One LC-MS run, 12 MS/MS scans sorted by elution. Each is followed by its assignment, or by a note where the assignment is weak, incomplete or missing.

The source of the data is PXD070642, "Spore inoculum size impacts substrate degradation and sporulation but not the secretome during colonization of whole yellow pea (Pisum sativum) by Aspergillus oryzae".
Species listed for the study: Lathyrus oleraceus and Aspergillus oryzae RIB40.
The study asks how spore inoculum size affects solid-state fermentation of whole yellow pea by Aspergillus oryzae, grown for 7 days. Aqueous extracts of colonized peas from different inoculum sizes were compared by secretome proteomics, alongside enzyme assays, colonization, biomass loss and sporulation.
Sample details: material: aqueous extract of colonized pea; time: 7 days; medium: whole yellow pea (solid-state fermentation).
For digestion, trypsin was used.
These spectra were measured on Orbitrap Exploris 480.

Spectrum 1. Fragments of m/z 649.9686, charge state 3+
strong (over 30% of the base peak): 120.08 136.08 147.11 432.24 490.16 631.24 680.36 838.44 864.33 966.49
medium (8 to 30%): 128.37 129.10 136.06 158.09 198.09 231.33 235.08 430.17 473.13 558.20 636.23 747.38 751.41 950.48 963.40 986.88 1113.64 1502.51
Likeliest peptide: QC[Carbamidomethyl]TQGYGSVQSAFTPSTK with an M+1 precursor
Confidence: fairly high
Labelled peaks: y1 = 147.11; y4 = 432.24; y6 = 680.36; y7 = 751.41; y8 = 838.44; y9 = 966.49; y1-H2O = 129.10; b5-NH3 = 558.20; b8-H2O = 864.33; b9-H2O = 963.40; immonium F = 120.08; immonium Y = 136.08

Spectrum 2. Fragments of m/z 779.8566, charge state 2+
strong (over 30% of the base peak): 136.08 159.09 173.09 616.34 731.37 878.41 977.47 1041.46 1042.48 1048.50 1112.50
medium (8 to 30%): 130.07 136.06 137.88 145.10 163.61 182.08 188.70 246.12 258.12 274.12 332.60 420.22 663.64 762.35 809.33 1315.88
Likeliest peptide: TASWAYM[Oxidation]DPVSGTR with an M+1 precursor
Confidence: high
Labelled peaks: y4 = 420.22; y6 = 616.34; y7 = 731.37; y8 = 878.41; y9 = 1041.46; y10 = 1112.50; b2 = 173.09; y9-CH4SO = 977.47; y10-CH4SO = 1048.50; b7-H2O = 809.33; a2 = 145.10; int(SW-CO) = 246.12; int(WA) = 258.12; int(SW) = 274.12; immonium Y = 136.08; immonium W = 159.09

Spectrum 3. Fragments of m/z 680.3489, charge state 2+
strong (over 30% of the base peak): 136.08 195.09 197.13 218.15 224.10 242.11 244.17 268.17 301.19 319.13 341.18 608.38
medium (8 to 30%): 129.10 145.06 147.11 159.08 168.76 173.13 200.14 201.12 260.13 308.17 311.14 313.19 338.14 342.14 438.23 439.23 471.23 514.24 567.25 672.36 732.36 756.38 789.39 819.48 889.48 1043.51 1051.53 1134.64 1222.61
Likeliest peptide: HGIYVWGDNVAK with an M+1 precursor
Confidence: high
Labelled peaks: y1 = 147.11; y2 = 218.15; y7 = 789.39; y9 = 1051.53; b2 = 195.09; b3 = 308.17; b4 = 471.23; b6 = 756.38; y1-H2O = 129.10; y2-H2O = 200.14; y2-NH3 = 201.12; immonium Y = 136.08

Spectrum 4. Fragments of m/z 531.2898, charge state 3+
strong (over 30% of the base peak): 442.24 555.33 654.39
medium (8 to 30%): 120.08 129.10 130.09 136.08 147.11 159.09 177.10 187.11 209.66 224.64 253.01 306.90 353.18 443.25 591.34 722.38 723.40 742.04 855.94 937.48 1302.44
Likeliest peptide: RAVDIVSQMTLTEK with an M+1 precursor
Confidence: fairly high
Labelled peaks: y1 = 147.11; y5 = 591.34; y6 = 722.38; y8 = 937.48; b4 = 442.24; b5 = 555.33; b6 = 654.39; y1-H2O = 129.10; y1-NH3 = 130.09; y6-NH3++ = 353.18

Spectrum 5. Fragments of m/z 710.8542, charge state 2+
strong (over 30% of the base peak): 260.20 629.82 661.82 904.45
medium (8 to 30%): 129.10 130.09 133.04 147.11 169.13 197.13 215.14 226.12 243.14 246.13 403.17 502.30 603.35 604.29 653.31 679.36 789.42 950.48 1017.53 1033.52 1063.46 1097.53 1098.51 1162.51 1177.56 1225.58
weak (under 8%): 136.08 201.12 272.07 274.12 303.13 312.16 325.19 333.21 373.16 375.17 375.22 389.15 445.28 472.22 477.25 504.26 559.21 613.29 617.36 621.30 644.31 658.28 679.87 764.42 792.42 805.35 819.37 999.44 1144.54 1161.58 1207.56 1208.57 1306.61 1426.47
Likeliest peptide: IEC[Carbamidomethyl]LDWTGGQIK with an M+1 precursor
Confidence: high
Labelled peaks: y1 = 147.11; y2 = 260.20; y4 = 445.28; y5 = 502.30; y6 = 603.35; y7 = 789.42; y8 = 904.45; y9 = 1017.53; y10 = 1177.56; y11 = 1306.61; b2 = 243.14; b3 = 403.17; y1-H2O = 129.10; y1-NH3 = 130.09; a2 = 215.14; a3 = 375.17; int(C[Carbamidomethyl]LD) = 389.15; immonium C(cam) = 133.04

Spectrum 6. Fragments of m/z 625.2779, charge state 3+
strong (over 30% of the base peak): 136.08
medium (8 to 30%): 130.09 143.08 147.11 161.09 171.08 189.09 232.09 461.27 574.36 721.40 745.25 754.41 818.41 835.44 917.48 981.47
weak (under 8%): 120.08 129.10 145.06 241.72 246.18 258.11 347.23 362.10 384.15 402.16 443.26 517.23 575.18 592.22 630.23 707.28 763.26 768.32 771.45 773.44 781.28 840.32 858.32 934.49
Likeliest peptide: STSGS[Dehydrated]MDDLYNM[Oxidation]INTVK
Confidence: low
Other contenders: STS[Dehydrated]GSMDDLYNM[Oxidation]INTVK, very low
The doubt is over which residue is modified.
Labelled peaks, taking the likeliest candidate: y1 = 147.11; y2 = 246.18; y3 = 347.23; y4 = 461.27; y5 = 574.36; y6 = 721.40; y7 = 835.44; b2 = 189.09; b5 = 402.16; b8 = 763.26; y1-H2O = 129.10; y1-NH3 = 130.09; y4-H2O = 443.26; y7-NH3 = 818.41; y8-NH3 = 981.47; b2-H2O = 171.08; b3-H2O = 258.11; b5-H2O = 384.15; b8-H2O = 745.25; b9-H2O = 858.32; a2 = 161.09; int(SG) = 145.06; immonium Y = 136.08

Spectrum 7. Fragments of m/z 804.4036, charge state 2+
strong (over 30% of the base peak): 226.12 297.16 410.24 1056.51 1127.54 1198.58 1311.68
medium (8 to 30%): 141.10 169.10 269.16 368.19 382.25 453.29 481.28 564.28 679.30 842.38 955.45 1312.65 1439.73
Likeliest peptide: PAGAIAATIYDGSSWK
Confidence: high
Labelled peaks: y5 = 564.28; y6 = 679.30; y7 = 842.38; y8 = 955.45; y9 = 1056.51; y10 = 1127.54; y11 = 1198.58; y12 = 1311.68; y14 = 1439.73; b2 = 169.10; b3 = 226.12; b4 = 297.16; b5 = 410.24; b6 = 481.28; a2 = 141.10; a4 = 269.16; a5 = 382.25; a6 = 453.29

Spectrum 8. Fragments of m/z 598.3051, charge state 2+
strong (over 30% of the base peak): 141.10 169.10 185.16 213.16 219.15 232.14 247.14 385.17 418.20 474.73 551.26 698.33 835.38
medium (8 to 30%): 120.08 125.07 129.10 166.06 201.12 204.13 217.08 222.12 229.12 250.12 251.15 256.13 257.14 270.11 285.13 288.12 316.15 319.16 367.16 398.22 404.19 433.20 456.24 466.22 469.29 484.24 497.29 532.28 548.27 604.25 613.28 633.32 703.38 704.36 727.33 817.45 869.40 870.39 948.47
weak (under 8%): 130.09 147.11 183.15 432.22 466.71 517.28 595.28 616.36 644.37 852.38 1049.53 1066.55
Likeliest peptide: VFIHFFGDGR with an M+1 precursor
Confidence: high
Labelled peaks: y2 = 232.14; y4 = 404.19; y5 = 551.26; y6 = 698.33; y7 = 835.38; y7++ = 418.20; y8 = 948.47; y9++ = 548.27; b2 = 247.14; b4 = 497.29; a2 = 219.15; a4 = 469.29; int(IH) = 251.15; int(HF-CO) = 257.14; int(HF) = 285.13; int(FIH) = 398.22; immonium F = 120.08

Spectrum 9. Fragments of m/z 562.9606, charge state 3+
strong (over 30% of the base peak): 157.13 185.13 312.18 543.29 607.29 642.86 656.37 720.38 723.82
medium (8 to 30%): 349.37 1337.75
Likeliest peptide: AIGC[Carbamidomethyl]PPGLSILM[Oxidation]TSPR with an M+1 precursor
Confidence: medium
Labelled peaks: y5 = 607.29; y6 = 720.38; y12++ = 642.86; b2 = 185.13; y5-CH4SO = 543.29; y6-CH4SO = 656.37; a2 = 157.13

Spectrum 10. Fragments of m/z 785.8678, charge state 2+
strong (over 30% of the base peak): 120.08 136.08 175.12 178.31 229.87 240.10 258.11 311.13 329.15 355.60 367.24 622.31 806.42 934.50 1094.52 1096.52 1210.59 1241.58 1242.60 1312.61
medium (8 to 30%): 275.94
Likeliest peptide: EQAFC[Carbamidomethyl]QAINWFR with an M+1 precursor
Confidence: high
Labelled peaks: y1 = 175.12; y4 = 622.31; y6 = 806.42; y7 = 934.50; y8 = 1094.52; y9 = 1241.58; y10 = 1312.61; b2 = 258.11; b3 = 329.15; b2-H2O = 240.10; b3-H2O = 311.13; immonium F = 120.08

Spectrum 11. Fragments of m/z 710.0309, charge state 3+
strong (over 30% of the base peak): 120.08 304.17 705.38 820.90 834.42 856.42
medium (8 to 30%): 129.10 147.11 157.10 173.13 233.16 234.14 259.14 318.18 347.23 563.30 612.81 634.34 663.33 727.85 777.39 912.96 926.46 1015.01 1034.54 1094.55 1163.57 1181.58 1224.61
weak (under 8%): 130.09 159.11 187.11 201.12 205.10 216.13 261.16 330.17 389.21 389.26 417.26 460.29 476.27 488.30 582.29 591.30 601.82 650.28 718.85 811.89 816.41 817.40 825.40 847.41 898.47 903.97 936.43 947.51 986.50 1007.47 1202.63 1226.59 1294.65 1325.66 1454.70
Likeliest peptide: VGFLASVETPASIEAASELSK and a sodium ion in place of a proton (+21.982 Da), position not fixed by the fragments
Confidence: fairly high
Labelled peaks: y1 = 147.11; y2 = 234.14; y3 = 347.23; y4 = 476.27; y5 = 563.30; y6 = 634.34; y7 = 705.38; y8 = 834.42; y9 = 947.51; y10 = 1034.54; y12 = 1202.63; y12++ = 601.82; y14 = 1454.70; y14++ = 727.85; y15++ = 777.39; y16++ = 820.90; y17++ = 856.42; y18++ = 912.96; y19++ = 986.50; y20++ = 1015.01; b2 = 157.10; b3 = 304.17; b8 = 825.40; b9 = 926.46; b11 = 1094.55; b12 = 1181.58; y1-NH3 = 130.09; y2-H2O = 216.13; y8-H2O = 816.41; y8-NH3 = 817.40; y14-H2O++ = 718.85; y16-H2O++ = 811.89; y17-H2O++ = 847.41; y18-H2O++ = 903.97; b12-H2O = 1163.57; a2 = 129.10; a9 = 898.47; int(SV-CO) = 159.11; int(SI-CO) = 173.13; int(SV) = 187.11; int(SI) = 201.12; int(GF) = 205.10; int(FL-CO) = 233.16; int(FL) = 261.16; int(GFL) = 318.18; immonium F = 120.08

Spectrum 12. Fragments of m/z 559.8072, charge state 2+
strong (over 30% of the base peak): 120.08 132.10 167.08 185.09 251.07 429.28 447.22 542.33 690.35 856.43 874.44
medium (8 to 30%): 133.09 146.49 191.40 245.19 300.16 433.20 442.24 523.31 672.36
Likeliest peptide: FGIEVGSPSLL
Confidence: medium
Labelled peaks: y1 = 132.10; y2 = 245.19; y4 = 429.28; b4 = 447.22; b7 = 690.35; b9 = 874.44; b9-H2O = 856.43; int(SP-H2O) = 167.08; int(SP) = 185.09; int(GIE) = 300.16; immonium F = 120.08